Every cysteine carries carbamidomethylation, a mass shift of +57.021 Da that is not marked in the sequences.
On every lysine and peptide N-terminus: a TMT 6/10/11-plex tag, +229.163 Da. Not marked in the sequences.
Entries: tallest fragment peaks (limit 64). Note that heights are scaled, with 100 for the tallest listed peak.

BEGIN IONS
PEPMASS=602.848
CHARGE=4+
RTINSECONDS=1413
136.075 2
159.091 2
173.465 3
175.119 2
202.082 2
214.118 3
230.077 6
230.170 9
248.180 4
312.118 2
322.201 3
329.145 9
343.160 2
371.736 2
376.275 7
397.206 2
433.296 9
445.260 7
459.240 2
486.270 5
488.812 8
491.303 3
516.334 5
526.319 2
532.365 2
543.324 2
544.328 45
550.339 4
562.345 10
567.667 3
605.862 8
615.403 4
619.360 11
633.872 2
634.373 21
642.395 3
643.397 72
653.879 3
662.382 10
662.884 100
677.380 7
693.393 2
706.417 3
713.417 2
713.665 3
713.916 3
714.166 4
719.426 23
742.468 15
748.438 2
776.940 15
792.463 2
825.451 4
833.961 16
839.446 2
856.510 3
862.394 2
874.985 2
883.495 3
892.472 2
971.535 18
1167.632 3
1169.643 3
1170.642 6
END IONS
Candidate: GASVVVNDLGGSFKGEGK [very strong]
Explained intensity: 79%
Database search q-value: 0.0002
Protein's organism: Chaetomium thermophilum
Observed mass: 2407.363 Da
Order not fixed by the main ion series: G1-S3, S12-F13, G15-E16
Assigned peaks:
376.275	y1 +K
433.296	y2 +G
619.360	y4 +GE
488.812	y5 2+ +K
605.862	y7 2+ +SF
634.373	y8 2+ +G
662.884	y9 2+ +G
719.426	y10 2+ +L
776.940	y11 2+ +D
833.961	y12 2+ +N
883.495	y13 2+ +V
445.260	b3 +GAS
544.328	b4 +V
643.397	b5 +V
742.468	b6 +V
856.510	b7 +N
971.535	b8 +D
653.879	y9-H2O 2+
825.451	y12-NH3 2+
874.985	y13-NH3 2+
526.319	b4-H2O
516.334	a4
615.403	a5
202.082	internal GGS
214.118	internal VN
230.077	internal ND
329.145	internal VND
343.160	internal NDL
230.170	tag ion

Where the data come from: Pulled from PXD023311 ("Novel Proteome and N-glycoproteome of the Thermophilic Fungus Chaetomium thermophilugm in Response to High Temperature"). Taxon: Thermochaetoides thermophila. The sample: strain: CGMCC 3.17990; material: mycelium; medium: CCM medium; time: 3 days growth; temperature: 30, 50 and 55 °C mixed in one TMT set; fraction: 10. Proteins were proteolysed with trypsin. Data were collected with HCD fragmentation on Q Exactive Plus.